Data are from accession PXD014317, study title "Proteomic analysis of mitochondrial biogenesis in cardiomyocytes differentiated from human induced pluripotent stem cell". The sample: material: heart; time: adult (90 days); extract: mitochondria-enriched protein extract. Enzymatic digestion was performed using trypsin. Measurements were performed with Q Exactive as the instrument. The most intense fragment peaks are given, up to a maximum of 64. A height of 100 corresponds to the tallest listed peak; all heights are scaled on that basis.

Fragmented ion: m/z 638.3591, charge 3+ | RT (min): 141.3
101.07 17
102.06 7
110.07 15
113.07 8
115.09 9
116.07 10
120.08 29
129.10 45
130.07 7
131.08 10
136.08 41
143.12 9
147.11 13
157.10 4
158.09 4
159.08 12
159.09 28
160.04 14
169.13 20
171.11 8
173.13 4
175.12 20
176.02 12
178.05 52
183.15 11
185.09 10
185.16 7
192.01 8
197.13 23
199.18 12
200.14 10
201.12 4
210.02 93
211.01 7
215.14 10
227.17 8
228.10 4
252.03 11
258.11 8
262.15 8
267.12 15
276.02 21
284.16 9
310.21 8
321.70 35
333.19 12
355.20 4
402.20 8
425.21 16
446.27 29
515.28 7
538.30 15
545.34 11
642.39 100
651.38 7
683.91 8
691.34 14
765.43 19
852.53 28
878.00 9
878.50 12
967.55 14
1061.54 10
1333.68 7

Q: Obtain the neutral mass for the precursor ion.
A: 1912.055 Da, calculated as (m/z − 1.00728) × 3.

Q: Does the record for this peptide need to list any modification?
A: None to report.

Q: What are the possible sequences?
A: GTSSTILSAKDPLPVIASR [0.99]

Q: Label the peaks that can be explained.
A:
175.12: y1
262.15: y2
333.19: y3
446.27: y4
545.34: y5
642.39: y6
321.70: y6(2+)
852.53: y8
967.55: y9
683.91: y13(2+)
878.00: y17(2+)
159.08: b2
1061.54: b11
158.09: y1-17
228.10: b3-18
131.08: a2
310.21: internal LPV
402.20: internal SAKD
878.50: y17(2+) M+1

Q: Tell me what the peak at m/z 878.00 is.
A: m/z 878.00 is labelled y17(2+), which refers to the last 17 residues (SSTILSAKDPLPVIASR), charge 2+.